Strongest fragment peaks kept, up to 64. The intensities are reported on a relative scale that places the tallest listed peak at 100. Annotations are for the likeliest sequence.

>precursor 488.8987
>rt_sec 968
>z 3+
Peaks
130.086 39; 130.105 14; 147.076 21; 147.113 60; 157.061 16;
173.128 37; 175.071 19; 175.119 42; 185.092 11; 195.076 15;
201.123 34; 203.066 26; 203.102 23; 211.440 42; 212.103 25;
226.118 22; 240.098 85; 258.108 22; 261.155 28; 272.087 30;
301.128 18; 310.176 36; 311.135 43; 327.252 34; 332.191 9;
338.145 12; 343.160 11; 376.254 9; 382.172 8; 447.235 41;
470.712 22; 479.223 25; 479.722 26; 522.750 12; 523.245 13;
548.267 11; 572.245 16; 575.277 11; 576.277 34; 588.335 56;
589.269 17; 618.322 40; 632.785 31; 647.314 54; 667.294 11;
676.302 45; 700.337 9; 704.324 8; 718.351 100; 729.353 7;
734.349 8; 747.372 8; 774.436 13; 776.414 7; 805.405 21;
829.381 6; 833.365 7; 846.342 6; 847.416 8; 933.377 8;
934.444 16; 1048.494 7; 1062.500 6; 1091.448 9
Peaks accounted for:
- y1-NH3, 130.086
- y1, 147.113
- a2, 173.128
- b2, 201.123
- y2, 261.155
- y3, 332.191
- y9-H2O(2+), 522.750
- y9-NH3(2+), 523.245
- y5, 548.267
- y10(2+), 589.269
- y11(2+), 632.785
- y12-H2O(2+), 667.294
- y12(2+), 676.302
- y7, 805.405
- y8, 934.444
- y9, 1062.500
Suggested sequence: LSSDQEKEESANK, 0.99
Molecular formula: C58H97N17O27
Monoisotopic mass: 1463.6740 Da
Error: +0.2 ppm
Explained intensity: 26%
Backbone bonds with an ion: 10 of 12
From protein: Kinesin-like protein KIF20B (Kif20b, Q80WE4)
Residues: 204-216
Apparently also in the isolation window: EQAAEHYK (2+, m/z 488.23): b2 258.108, y2 310.176, y3 447.235, y4 576.277, y5 647.314, y6 718.351

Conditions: The sample was obtained from Mus musculus. Recorded for this sample: strain: AML12; material: hepatocyte cell line cells; genotype: doxycycline-inducible Uhrf2-BioID; treatment: doxycycline + MG-132; dose: doxycycline 10 ug/ml, MG-132 5 uM; medium: DMEM, 10% FBS, 1% penicillin/streptomycin, 50 uM biotin; extract: streptavidin pull-down of biotinylated proteins. The proteins underwent trypsin digestion. The peptides were measured on Q Exactive HF.